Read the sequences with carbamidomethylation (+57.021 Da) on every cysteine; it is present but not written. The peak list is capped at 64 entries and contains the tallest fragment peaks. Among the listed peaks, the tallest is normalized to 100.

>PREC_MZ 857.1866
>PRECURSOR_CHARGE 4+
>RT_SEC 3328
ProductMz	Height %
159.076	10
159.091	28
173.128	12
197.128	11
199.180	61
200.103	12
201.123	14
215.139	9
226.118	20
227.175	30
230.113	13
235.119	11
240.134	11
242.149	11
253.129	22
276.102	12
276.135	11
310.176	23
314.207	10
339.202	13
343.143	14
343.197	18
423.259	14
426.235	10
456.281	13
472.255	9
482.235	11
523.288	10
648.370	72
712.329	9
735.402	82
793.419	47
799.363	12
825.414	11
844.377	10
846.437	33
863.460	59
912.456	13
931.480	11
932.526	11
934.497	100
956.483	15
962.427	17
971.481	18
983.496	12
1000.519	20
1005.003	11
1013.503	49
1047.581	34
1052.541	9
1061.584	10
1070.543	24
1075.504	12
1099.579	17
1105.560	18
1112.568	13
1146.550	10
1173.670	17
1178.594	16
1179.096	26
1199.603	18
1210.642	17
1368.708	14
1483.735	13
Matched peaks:
y8 934.497
y6 735.402
y5 648.370
a2 199.180
y7 863.460
y9 1047.581
y7-NH3 846.437
b2 227.175
y20++ iso1 1179.096
b12 1070.543
y2 310.176
int(PQ) 226.118
b13-H2O 1199.603
b11 971.481
int(ISAA) 343.197
y10 1210.642
y20++ 1178.594
int(IS) 201.123
y12 1368.708
y3 423.259
b5 456.281
int(PQL) 339.202
y13 1483.735
int(SAA) 230.113
int(AQ) 200.103
int(IS-CO) 173.128
y17++ 1005.003
int(QL) 242.149
int(SA) 159.076
b3 314.207
int(SPQL) 426.235
b12-H2O 1052.541
Assignment: IISAASEGGANVFTVSYFKDSAYLAQSPQLYK [99%]
Modified residues: none | Calculated mass: 3424.7191 Da | Share of listed intensity explained: 63% | Cleavages seen: 16 of 31 | Protein: Aspartate--tRNA ligase, cytoplasmic (AspRS, Q9XYM1) | Neutral mass: 3424.717 Da | Order not fixed by the main ion series: S6-N11, F13-V15, S16-K19, S21-A22, P28-Q29, Y31-K32

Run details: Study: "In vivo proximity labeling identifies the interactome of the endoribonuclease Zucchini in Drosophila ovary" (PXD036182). Source species: Drosophila melanogaster. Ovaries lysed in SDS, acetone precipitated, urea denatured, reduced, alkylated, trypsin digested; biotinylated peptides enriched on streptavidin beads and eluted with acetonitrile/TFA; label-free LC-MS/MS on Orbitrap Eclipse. Cleavage enzyme: trypsin. Instrument used: Orbitrap Eclipse. Fragmentation used: HCD.